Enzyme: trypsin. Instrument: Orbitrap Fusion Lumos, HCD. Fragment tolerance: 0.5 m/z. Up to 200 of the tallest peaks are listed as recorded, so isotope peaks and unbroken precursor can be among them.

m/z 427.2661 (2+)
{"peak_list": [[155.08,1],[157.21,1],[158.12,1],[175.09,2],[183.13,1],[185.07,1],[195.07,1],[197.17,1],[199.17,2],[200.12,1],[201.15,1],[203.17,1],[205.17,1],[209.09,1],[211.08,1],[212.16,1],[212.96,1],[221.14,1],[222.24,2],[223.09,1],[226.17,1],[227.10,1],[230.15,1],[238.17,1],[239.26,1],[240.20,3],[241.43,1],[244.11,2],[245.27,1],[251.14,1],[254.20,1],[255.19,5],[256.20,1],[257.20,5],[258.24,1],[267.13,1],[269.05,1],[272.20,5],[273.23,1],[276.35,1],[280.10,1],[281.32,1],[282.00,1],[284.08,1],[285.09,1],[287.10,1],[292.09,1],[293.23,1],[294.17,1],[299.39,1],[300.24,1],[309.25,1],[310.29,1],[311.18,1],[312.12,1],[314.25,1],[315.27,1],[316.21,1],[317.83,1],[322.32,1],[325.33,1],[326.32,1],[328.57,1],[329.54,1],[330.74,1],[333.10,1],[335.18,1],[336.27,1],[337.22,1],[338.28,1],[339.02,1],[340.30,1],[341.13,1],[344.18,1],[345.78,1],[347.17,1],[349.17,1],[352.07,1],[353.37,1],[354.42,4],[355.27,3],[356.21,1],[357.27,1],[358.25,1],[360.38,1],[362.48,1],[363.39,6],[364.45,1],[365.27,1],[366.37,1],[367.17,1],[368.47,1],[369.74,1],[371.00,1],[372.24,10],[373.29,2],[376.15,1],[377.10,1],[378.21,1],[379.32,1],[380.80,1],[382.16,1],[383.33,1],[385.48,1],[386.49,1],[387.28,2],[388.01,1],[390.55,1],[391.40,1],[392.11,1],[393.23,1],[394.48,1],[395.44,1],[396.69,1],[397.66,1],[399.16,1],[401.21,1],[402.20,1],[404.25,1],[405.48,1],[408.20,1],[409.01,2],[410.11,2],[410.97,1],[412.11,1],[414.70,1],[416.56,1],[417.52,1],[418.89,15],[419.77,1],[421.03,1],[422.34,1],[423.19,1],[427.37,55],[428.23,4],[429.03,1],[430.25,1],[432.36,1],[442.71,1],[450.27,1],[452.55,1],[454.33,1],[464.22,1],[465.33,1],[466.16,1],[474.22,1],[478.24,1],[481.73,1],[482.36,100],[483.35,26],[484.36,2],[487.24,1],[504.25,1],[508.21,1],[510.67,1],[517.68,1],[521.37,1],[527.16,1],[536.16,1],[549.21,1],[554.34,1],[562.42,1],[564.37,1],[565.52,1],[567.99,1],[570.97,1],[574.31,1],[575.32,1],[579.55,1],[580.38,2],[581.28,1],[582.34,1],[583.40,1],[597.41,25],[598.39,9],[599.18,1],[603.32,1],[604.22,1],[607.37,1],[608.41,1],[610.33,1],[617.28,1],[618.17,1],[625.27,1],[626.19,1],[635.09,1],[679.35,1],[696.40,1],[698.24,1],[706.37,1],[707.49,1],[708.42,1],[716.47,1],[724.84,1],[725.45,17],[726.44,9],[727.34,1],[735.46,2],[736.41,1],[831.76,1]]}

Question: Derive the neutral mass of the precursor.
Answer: A neutral mass of 852.518 Da follows from (m/z − 1.00728) × 2.

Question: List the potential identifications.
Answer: KKDPIPR
Confidence in the match: 95%

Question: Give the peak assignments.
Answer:
482.36: y(4)
483.35: y(4) isotope
597.41: y(5)
725.45: y(6)
372.24: b(3)
598.39: y(5) isotope
726.44: y(6) isotope
363.39: y(6)²⁺
272.20: y(2)
257.20: b(2)
255.19: y(2)-NH3
240.20: b(2)-NH3
373.29: b(3) isotope

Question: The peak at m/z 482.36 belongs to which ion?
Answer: m/z 482.36 corresponds to y(4), i.e. the last 4 residues (PIPR), charge 1+.

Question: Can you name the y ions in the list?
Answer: y2, y4, y5 and y6.

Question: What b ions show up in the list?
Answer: b2 and b3.

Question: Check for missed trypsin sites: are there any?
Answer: It contains 2, located after K1 and K2.